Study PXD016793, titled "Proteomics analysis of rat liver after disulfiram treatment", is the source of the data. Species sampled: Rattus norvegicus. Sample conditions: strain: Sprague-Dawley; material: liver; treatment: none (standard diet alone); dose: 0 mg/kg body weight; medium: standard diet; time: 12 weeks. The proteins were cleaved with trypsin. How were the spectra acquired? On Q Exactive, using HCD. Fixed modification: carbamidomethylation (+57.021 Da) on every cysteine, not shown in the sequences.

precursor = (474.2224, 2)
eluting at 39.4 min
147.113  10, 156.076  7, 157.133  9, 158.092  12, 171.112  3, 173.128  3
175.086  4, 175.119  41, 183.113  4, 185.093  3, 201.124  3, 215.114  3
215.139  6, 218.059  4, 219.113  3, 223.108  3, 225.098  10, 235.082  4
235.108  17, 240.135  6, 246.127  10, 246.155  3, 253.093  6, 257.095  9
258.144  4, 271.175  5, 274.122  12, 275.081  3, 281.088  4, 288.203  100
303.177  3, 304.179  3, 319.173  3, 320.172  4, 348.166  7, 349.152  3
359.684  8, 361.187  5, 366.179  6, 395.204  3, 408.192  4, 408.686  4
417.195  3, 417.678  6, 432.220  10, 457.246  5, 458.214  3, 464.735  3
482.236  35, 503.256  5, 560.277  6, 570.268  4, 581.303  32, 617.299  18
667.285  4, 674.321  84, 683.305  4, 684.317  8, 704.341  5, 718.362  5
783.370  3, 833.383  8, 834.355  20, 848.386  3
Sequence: LCGGGAAADR
Estimated probability: 99%
Mods: only the fixed ones
Mass error: +1.2 ppm
Matched intensity: 36%
Bond coverage: 8 of 9
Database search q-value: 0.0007
Organism: Rattus norvegicus
Residues the ladder does not order: A8-D9
Fragment annotation: 158.092 [y1-NH3], 175.119 [y1], 246.127 [a2], 274.122 [b2], 275.081 [internal CGG], 361.187 [y3], 417.678 [y9++], 432.220 [y4], 503.256 [y5], 560.277 [y6], 617.299 [y7], 674.321 [y8], 834.355 [y9]